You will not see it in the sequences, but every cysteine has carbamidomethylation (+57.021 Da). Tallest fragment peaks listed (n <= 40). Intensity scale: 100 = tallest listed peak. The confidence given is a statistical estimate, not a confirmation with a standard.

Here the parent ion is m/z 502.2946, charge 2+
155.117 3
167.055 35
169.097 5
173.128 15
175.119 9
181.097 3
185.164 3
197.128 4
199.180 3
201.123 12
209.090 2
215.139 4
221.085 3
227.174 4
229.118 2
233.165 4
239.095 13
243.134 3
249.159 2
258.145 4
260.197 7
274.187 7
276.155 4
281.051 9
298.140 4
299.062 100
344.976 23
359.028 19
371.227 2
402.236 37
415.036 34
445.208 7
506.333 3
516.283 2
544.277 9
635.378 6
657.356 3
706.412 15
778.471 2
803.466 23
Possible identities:
- LSPAEFVIK	0.99
Mods: none | Formula: C48H78N10O13 | Calculated mass: 1002.5750 Da | Mass error: -0.3 ppm | Explained intensity: 31% | Bond coverage: 5 of 8 | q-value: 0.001 | Protein: Signal recognition particle protein (ffh, O67615) | Protein's organism: Aquifex aeolicus | Precursor neutral mass: 1002.575 Da | Cleavage: one end was not made by the enzyme
Fragment annotation:
260.197	y2
506.333	y4
635.378	y5
706.412	y6
803.466	y7
402.236	y7++
201.123	b2
173.128	a2
298.140	internal-PAE
445.208	internal-PAEF
544.277	internal-PAEFV
657.356	internal-PAEFVI

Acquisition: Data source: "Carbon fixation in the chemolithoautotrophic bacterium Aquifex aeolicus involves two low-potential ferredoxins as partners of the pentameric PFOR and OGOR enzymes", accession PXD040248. Taxon: Aquifex aeolicus. Sample details: strain: VF5; material: cells; medium: SME mineral medium with thiosulfate under H2/CO2; time: late exponential phase; extract: total protein extract (5% SDS), S-Trap digestion. Digestion of the proteins employed trypsin. Fragmentation: HCD; instrument: Q Exactive.